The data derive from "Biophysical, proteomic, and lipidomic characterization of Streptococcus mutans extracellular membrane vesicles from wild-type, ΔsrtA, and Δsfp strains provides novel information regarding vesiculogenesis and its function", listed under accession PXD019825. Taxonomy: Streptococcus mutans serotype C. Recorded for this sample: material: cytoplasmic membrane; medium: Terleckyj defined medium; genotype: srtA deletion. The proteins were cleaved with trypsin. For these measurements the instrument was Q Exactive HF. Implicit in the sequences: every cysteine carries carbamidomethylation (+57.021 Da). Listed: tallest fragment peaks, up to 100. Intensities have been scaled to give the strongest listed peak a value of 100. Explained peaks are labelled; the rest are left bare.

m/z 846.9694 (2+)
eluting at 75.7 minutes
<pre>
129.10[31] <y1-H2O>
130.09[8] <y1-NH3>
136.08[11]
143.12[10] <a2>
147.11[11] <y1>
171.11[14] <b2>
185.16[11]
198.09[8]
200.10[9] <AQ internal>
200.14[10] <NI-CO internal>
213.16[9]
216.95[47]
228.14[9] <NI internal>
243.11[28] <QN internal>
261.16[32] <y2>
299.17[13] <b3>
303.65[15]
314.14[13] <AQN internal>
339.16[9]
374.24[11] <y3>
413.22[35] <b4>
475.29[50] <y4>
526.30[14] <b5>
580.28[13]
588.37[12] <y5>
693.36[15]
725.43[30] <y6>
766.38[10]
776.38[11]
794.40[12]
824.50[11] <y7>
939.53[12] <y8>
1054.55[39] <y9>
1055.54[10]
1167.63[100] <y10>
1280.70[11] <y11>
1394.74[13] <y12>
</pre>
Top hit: VAQNILDDVHITLNK (0.99)
Modified residues: none | Molecular formula: C74H125N21O24 | Theoretical neutral mass: 1691.9206 Da | Error: +2.1 ppm | Explained intensity: 74% | Protein match: Serine hydroxymethyltransferase (glyA, Q8DU67) | Protein positions: 332-346 | Species: Streptococcus mutans | Stretches of unproven order: V1-A2